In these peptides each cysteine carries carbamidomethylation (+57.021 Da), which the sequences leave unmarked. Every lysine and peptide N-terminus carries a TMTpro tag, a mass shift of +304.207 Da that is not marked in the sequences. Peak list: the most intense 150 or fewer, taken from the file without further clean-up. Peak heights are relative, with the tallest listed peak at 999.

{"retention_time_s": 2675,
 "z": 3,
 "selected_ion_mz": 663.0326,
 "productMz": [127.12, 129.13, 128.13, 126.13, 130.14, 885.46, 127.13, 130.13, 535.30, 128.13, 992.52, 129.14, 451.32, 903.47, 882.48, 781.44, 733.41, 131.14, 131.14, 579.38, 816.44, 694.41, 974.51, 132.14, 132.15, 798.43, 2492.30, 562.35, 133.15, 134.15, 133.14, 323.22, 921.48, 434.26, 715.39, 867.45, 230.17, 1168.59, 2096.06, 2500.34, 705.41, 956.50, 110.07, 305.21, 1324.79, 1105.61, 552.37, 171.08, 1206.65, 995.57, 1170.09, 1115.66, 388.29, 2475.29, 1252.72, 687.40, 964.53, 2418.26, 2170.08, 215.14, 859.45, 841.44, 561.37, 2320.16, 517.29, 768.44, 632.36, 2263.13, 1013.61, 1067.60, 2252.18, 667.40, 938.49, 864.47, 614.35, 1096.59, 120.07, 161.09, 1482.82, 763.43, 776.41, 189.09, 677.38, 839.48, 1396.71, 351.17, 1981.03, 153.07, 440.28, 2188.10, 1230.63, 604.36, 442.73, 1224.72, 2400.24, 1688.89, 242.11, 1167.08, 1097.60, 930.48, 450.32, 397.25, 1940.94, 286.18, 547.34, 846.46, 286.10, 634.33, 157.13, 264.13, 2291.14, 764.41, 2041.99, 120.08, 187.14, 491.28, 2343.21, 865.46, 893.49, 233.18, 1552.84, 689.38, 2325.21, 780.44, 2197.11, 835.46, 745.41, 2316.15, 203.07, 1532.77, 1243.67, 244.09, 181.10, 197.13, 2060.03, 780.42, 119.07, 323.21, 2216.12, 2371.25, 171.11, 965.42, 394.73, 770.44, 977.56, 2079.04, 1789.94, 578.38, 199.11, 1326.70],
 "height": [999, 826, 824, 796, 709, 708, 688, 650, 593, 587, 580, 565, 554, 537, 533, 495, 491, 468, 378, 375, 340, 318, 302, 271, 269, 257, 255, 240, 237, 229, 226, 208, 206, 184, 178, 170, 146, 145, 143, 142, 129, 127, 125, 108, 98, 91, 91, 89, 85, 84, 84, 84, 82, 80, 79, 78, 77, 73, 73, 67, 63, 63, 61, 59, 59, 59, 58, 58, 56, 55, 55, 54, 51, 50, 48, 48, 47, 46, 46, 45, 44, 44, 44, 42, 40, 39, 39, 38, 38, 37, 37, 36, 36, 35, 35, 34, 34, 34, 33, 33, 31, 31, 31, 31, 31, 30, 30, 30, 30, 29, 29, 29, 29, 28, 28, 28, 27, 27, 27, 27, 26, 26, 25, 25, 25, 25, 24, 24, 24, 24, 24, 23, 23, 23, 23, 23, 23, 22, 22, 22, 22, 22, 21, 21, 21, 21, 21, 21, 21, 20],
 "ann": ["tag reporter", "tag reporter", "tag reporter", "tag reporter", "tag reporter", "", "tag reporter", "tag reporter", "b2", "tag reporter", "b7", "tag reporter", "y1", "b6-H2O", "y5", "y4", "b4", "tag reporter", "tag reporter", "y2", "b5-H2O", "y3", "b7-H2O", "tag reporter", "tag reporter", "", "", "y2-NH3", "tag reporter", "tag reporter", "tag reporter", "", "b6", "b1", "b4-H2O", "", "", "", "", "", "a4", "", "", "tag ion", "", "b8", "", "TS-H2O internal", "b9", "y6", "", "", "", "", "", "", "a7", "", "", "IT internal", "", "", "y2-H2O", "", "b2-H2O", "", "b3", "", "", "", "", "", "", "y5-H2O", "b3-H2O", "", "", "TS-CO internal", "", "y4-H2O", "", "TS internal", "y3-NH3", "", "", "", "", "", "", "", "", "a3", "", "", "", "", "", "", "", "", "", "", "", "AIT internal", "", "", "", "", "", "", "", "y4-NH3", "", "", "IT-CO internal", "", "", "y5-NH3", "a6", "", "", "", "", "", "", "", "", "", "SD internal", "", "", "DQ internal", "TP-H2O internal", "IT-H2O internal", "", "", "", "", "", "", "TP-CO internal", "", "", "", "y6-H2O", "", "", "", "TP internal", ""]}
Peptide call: ETPTTSAITSDQK - 0.99
Mods: only the fixed ones | Chemical formula: C72[13C]14H145N17[15N]4O31 | Error: -0.3 ppm | Intensity explained: 74% | Cleavages seen: 11 of 12 | Source protein: Protein FAM234B (Fam234b, D3ZWJ9) | Protein positions: 481-493 | Taxon: Rattus norvegicus | Neutral mass: 1986.076 Da | Order not shown by the fragments: T5-S6

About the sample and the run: The sample was obtained from Rattus norvegicus. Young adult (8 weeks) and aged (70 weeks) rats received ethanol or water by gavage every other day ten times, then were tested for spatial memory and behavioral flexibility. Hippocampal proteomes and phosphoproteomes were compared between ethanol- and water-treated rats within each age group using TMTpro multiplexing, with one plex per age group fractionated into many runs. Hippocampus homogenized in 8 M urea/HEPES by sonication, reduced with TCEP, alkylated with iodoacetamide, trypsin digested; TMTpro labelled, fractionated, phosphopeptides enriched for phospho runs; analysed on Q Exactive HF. Sample conditions: material: hippocampus; time: young adult (8 weeks old at start); tmt mix: ethanol gavage and water gavage rats; fraction: 19. The protease used was trypsin. Spectrometer: Q Exactive HF.